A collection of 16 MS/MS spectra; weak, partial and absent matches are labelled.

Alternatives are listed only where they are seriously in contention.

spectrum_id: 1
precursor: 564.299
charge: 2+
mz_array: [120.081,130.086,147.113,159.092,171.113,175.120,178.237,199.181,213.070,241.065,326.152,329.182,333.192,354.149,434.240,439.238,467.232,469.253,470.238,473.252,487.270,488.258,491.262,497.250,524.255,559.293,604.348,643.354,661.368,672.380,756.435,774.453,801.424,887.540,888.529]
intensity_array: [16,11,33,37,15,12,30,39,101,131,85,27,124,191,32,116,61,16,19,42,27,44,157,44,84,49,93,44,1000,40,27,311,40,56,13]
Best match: C(pyrocam)PILGIGTWK, probability 0.70; else anything else, probability 0.30
Assignments: y1-NH3 (130.086), y1 (147.113), imm(W) (159.092), LG internal (171.113), a2 (213.070), b2 (241.065), a3 (326.152), GIGT internal (329.182), y2 (333.192), b3 (354.149), y3 (434.240), a4 (439.238), b4 (467.232), y4-H2O (473.252), y4 (491.262), b5 (524.255), y5 (604.348), y6-H2O (643.354), y6 (661.368), y7-H2O (756.435), y7 (774.453), y8 (887.540)

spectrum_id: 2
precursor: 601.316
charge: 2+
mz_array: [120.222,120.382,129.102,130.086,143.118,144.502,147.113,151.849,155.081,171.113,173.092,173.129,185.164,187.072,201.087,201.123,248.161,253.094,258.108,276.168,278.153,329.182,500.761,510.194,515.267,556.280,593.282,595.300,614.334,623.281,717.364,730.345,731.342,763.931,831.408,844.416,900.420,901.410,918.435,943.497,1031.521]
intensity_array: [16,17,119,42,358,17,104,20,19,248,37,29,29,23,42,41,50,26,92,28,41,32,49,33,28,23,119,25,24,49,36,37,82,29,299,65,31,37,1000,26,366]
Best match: AVISNDGAT(-h2o)IMK, probability 0.50; else AVISND(-h2o)GATIMK, probability 0.40; else anything else, probability 0.10
Too few site-determining ions to place the modification firmly.
Assignments for the first candidate: y1-H2O (129.102), y1-NH3 (130.086), a2 (143.118), y1 (147.113), AT(-h2o) internal (155.081), b2 (171.113), IS-CO internal (173.129), IS internal (201.123), y2 (278.153), y7 (717.364), y8 (831.408), y9-H2O (900.420), y9-NH3 (901.410), y9 (918.435), y10 (1031.521)

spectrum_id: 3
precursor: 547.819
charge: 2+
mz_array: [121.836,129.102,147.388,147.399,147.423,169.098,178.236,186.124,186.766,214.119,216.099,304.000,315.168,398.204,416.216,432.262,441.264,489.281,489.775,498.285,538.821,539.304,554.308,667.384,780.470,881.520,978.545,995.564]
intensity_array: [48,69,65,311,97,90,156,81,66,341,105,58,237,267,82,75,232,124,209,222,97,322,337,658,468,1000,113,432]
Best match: VNTLIRPD(-h2o)GK, probability 0.70; else anything else, probability 0.30
Assignments: y1-H2O (129.102), a2 (186.124), b2 (214.119), NT internal (216.099), b3 (315.168), y4 (398.204), y8-H2O(2+) (432.262), y8(2+) (441.264), y9-H2O(2+) (489.281), y9-NH3(2+) (489.775), y9(2+) (498.285), precursor-NH3(2+) (539.304), y5 (554.308), y6 (667.384), y7 (780.470), y8 (881.520), y9-NH3 (978.545), y9 (995.564)

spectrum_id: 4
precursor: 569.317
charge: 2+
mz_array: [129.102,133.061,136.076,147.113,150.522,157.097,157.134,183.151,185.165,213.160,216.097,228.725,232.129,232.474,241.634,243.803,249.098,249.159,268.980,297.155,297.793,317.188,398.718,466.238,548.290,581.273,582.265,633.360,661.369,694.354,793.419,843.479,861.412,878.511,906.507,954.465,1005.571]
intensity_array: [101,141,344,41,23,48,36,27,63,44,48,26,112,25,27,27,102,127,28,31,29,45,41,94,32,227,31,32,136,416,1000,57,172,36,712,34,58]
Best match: SQIHDIVLVGG, probability 0.99
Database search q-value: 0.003 | Residues the ladder does not order: S1-Q2, I3-H4
Assignments: VG-CO internal (129.102), y2 (133.061), VG internal (157.097), IV-CO internal (185.165), IV internal (213.160), b2 (216.097), y3 (232.129), b4 (466.238), b5 (581.273), b6 (694.354), b7 (793.419), a8 (878.511), b8 (906.507), b9 (1005.571)

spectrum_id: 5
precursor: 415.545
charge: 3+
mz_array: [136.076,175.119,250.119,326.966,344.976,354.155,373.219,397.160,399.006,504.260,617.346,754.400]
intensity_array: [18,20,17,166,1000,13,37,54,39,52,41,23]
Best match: VNYNHLMPTR, probability 0.90
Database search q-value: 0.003 | Residues the ladder does not order: V1-N4, P8-T9
Assignments: imm(Y) (136.076), y1 (175.119), y3 (373.219), y4 (504.260), y5 (617.346), y6 (754.400)

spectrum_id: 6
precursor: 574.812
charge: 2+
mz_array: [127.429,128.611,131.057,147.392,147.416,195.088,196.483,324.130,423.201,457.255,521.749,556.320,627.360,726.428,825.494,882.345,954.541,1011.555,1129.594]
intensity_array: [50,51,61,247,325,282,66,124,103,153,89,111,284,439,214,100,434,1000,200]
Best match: HGEVVAVGPGAR, probability 0.99
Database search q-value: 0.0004 | Protein: 10 kDa heat shock protein, mitochondrial (Hsp10, A0A7G9U7K3) | Residues the ladder does not order: G8-R12
Assignments: b2 (195.088), b3 (324.130), b4 (423.201), y5 (457.255), y6 (556.320), y7 (627.360), y8 (726.428), y9 (825.494), y10 (954.541), y11 (1011.555)

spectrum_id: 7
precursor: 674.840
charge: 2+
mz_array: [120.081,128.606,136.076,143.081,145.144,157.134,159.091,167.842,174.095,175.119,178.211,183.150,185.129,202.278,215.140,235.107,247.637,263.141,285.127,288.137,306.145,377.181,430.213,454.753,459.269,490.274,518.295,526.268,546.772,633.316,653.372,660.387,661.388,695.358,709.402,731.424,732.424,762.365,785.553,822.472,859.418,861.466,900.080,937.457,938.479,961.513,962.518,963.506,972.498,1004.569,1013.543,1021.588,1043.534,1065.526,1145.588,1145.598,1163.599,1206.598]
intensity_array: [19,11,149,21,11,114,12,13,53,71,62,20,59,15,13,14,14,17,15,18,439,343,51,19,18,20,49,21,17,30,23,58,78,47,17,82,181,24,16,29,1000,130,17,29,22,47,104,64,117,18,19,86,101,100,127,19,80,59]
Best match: (carb)-VYALPEDITER, probability 0.85; else anything else, probability 0.15
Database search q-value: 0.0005 | Residues the ladder does not order: I8-E10
Assignments: imm(Y) (136.076), b1 (143.081), AL-CO internal (157.134), y1 (175.119), AL internal (185.129), IT internal (215.140), YA internal (235.107), b2-H2O (288.137), b2 (306.145), b3 (377.181), y7(2+) (430.213), y4 (518.295), y5 (633.316), y6 (762.365), y7 (859.418), y8 (972.498), y9 (1043.534), y10 (1206.598)

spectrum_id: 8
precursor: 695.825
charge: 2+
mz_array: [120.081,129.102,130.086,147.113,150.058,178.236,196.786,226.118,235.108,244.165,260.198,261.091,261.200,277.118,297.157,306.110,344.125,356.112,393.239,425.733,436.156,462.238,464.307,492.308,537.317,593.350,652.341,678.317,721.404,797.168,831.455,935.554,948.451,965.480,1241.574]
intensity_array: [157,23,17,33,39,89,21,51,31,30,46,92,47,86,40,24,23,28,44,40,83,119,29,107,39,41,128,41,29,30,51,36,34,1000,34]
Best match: RVHVTQEDFEM, probability 0.99
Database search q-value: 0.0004 | Residues the ladder does not order: R1-H3, F9-E10
Assignments: imm(F) (120.081), y1 (150.058), y2-H2O (261.091), FE internal (277.118), b3 (393.239), b7(2+) (425.733), a4 (464.307), b4 (492.308), b5 (593.350), b6 (721.404), b8-NH3 (948.451), b8 (965.480), b10 (1241.574)

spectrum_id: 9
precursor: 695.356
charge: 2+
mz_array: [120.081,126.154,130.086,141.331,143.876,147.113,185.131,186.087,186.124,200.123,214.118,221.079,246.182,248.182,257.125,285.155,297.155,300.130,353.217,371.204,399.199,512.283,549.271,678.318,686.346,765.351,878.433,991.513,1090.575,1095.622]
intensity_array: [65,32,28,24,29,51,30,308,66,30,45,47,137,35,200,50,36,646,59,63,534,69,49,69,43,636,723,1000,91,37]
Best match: (carb)-AANVLLSEMGDVK, probability 0.90
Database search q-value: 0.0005 | Residues the ladder does not order: A1-A2, M9-D11
Assignments: y1-NH3 (130.086), y1 (147.113), b2 (186.087), NV-CO internal (186.124), NV internal (214.118), y2 (246.182), ANV internal (285.155), b3 (300.130), a4 (371.204), b4 (399.199), b5 (512.283), y5 (549.271), y6 (678.318), precursor-H2O(2+) (686.346), y7 (765.351), y8 (878.433), y9 (991.513), y10 (1090.575)

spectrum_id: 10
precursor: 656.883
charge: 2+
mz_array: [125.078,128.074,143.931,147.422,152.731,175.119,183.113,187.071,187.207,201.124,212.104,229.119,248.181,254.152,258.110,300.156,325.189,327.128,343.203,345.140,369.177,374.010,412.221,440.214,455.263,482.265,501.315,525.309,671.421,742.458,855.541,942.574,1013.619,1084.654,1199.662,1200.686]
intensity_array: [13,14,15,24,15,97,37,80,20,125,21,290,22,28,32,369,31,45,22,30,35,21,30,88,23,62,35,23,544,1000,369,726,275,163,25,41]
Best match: LDAASIAGLNVLR, probability 0.99
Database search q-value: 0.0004 | Protein: 97 kDa heat shock protein isoform X1 (LOC113508321, A0A7E5X348) | Residues the ladder does not order: L1-D2, G8-L9, N10-L12
Assignments: y1 (175.119), DA internal (187.071), a2 (201.124), b2 (229.119), DAA internal (258.110), b3 (300.156), DAAS internal (345.140), b5-H2O (440.214), y4 (501.315), y6 (671.421), y7 (742.458), y8 (855.541), y9 (942.574), y10 (1013.619), y11 (1084.654)

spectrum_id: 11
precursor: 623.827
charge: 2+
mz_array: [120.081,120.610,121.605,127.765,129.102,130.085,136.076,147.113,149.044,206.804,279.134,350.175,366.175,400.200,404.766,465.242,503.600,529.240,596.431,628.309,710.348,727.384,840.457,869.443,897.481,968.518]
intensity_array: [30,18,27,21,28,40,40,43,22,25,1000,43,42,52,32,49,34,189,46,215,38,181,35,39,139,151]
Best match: YVHEVVIGAPY, probability 0.99
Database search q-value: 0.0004 | Residues the ladder does not order: Y1-H3, P10-Y11
Assignments: imm(Y) (136.076), y2 (279.134), y3 (350.175), VHE internal (366.175), b3 (400.200), VHEV internal (465.242), b4 (529.240), b5 (628.309), b6 (727.384), b7 (840.457), b8 (897.481), b9 (968.518)

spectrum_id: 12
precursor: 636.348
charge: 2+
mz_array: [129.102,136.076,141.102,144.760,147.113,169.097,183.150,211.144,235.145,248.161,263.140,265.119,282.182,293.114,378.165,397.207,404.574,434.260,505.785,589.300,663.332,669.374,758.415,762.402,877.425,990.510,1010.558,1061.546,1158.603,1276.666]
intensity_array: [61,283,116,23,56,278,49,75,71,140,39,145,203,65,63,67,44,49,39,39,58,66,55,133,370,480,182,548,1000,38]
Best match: IPAIN(deam)VNDSVTK, probability 0.99
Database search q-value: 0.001 | Protein: Adenosylhomocysteinase (LOC113493478, A0A7E5VG48) | Residues the ladder does not order: N7-D8, S9-V10
Assignments: y1-H2O (129.102), PA-CO internal (141.102), y1 (147.113), PA internal (169.097), a2 (183.150), b2 (211.144), y2 (248.161), b3 (282.182), PAIN(deam) internal (397.207), y4 (434.260), y6 (663.332), y7 (762.402), y8 (877.425), y9 (990.510), y10 (1061.546), y11 (1158.603)

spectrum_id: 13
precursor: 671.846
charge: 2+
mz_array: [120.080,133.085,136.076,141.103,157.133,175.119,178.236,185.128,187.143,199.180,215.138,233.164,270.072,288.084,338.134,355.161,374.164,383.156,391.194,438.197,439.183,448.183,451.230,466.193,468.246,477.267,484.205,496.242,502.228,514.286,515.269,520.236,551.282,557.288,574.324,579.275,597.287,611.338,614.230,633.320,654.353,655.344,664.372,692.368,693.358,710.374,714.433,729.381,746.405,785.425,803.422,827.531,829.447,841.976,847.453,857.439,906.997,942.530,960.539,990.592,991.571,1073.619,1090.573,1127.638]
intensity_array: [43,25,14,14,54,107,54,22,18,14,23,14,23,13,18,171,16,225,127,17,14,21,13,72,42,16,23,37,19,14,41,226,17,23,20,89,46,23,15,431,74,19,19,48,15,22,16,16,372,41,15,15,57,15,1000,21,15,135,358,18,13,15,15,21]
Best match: D(-h2o)GDILTLLESER, probability 0.45; else DGD(-h2o)ILTLLESER, probability 0.45
Too few site-determining ions to place the modification firmly.
Assignments for the first candidate: y1 (175.119), LT-CO internal (187.143), LT internal (215.138), b3 (270.072), a4 (355.161), y3-NH3 (374.164), b4 (383.156), y3 (391.194), a5 (468.246), b5 (496.242), y4-H2O (502.228), y4 (520.236), b6-H2O (579.275), b6 (597.287), y5 (633.320), b7-H2O (692.368), b7 (710.374), y6-NH3 (729.381), y6 (746.405), y7-H2O (829.447), y7 (847.453), y8-H2O (942.530), y8 (960.539), y9 (1073.619)

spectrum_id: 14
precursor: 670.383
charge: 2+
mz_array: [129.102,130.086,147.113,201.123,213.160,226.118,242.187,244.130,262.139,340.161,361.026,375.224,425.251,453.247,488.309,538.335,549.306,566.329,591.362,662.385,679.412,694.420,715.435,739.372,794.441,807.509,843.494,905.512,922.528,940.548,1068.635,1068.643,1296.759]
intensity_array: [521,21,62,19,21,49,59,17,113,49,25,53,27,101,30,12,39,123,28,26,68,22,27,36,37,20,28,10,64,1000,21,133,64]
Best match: (carb)-DLKPQNLLIDK, probability 0.90
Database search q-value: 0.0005 | Residues the ladder does not order: none
Assignments: y1-H2O (129.102), y1-NH3 (130.086), y1 (147.113), PQ internal (226.118), LK internal (242.187), a2 (244.130), y2 (262.139), PQN internal (340.161), y3 (375.224), PQNL internal (453.247), y4 (488.309), PQNLL internal (566.329), y10(2+) (591.362), PQNLLI internal (679.412), y6 (715.435), b6 (739.372), y7 (843.494), y8-H2O (922.528), y8 (940.548), y9 (1068.643)

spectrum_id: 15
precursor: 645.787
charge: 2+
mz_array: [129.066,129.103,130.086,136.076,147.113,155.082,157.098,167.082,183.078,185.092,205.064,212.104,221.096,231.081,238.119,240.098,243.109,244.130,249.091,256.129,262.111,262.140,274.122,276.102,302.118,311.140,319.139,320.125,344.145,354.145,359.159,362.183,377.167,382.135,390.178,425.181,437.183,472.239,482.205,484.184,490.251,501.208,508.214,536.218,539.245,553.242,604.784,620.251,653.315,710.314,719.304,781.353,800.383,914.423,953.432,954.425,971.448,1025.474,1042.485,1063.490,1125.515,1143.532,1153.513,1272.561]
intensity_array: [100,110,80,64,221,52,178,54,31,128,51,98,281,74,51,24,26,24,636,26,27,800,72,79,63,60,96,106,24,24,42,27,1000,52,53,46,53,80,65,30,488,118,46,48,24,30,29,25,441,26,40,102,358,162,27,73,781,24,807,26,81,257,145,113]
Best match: M(ox)TAGNFYLN(deam)DK, probability 0.70; else M(ox)TAGNFYIN(deam)DK, probability 0.30
These differ only by I and L, which have the same mass.
Assignments for the first candidate: AG internal (129.066), y1-H2O (129.103), y1-NH3 (130.086), imm(Y) (136.076), y1 (147.113), b2-CH4SO (185.092), a2 (221.096), b2-H2O (231.081), AGN internal (243.109), y2-H2O (244.130), b2 (249.091), b3-CH4SO (256.129), y2 (262.140), b3-H2O (302.118), FY internal (311.140), GNF internal (319.139), b3 (320.125), LN(deam)D internal (344.145), y3-H2O (359.159), y3 (377.167), AGNF internal (390.178), NFY internal (425.181), y4-H2O (472.239), GNFY internal (482.205), y4 (490.251), b6-H2O (620.251), y5 (653.315), y6 (800.383), y8-H2O (953.432), y8-NH3 (954.425), y8 (971.448), y9 (1042.485), y10-H2O (1125.515), y10 (1143.532)

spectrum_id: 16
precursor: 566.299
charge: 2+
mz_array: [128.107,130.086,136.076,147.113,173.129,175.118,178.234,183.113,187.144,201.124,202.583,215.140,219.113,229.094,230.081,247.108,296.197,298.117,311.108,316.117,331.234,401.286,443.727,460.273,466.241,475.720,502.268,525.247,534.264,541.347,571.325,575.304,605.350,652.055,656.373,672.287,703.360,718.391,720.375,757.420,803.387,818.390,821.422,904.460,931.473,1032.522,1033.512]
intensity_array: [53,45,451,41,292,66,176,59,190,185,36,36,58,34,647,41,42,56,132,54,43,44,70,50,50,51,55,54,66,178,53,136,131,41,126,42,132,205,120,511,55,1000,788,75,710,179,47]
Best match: VTLN(deam)QDEALK, probability 0.98
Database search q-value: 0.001 | Protein: Isoleucine--tRNA ligase, cytoplasmic (LOC113503469, A0A7E5WKN8) | Residues the ladder does not order: A8-L9
Assignments: y1-NH3 (130.086), y1 (147.113), a2 (173.129), b2-H2O (183.113), b2 (201.124), b3-H2O (296.197), y3 (331.234), y4 (460.273), y8(2+) (466.241), y5 (575.304), y6 (703.360), y7 (818.390), y8 (931.473), y9 (1032.522)

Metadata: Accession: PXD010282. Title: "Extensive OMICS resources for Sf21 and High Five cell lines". The study covers Spodoptera frugiperda and Trichoplusia ni. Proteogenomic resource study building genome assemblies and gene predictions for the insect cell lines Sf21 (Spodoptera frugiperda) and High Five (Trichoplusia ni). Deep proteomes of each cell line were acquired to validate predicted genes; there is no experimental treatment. Enzyme used for proteolysis: trypsin. These are deconvoluted peaks, so an ion of higher charge, the precursor included, can appear at its 1+ m/z.